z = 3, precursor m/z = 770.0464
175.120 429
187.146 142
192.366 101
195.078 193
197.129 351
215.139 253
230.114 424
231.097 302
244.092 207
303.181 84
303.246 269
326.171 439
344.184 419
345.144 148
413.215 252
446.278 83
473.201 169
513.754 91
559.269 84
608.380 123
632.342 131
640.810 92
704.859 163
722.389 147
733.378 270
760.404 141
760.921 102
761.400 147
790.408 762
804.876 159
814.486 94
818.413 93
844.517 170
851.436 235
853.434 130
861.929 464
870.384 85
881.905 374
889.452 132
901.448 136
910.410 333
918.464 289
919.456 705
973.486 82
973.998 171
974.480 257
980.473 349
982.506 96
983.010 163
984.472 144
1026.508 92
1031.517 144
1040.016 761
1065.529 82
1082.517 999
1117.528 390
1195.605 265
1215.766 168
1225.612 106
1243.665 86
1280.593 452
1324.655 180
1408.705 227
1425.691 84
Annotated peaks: 1040.016 is y16(2+); 861.929 is y13(2+); 1280.593 is y9; 175.120 is y1; 230.114 is b2; 1117.528 is y8; 980.473 is y7; 918.464 is y14(2+); 851.436 is y6; 1408.705 is y10; 973.998 is y15-17(2+); 473.201 is b4; 983.010 is y15(2+) 13C; 704.859 is y10(2+); 345.144 is b3; 761.400 is y11(2+); 722.389 is y5; 1031.517 is y16-17(2+); 853.434 is y13-17(2+); 982.506 is y15(2+); 818.413 is y12(2+); 640.810 is y9(2+); 559.269 is y8(2+); 446.278 is y3; 973.486 is y15-18(2+)
Candidate: TQDQISNIKYHEEFEK[Propionyl]SR 0.85
Mods: propionylation on K16; Formula: C100H154N28O35; Theoretical neutral mass: 2307.1131 Da; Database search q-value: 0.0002; Protein match: LIM and SH3 domain protein 1 (LASP1, Q14847); Protein positions: 113-130; Species: Homo sapiens; Precursor neutral mass: 2307.117 Da

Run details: The sample material stems from Homo sapiens. Recorded for this sample: strain: U2OS; material: cells (histone gel bands from total extract). Proteins were digested with trypsin. Measured on Q Exactive HF (HCD).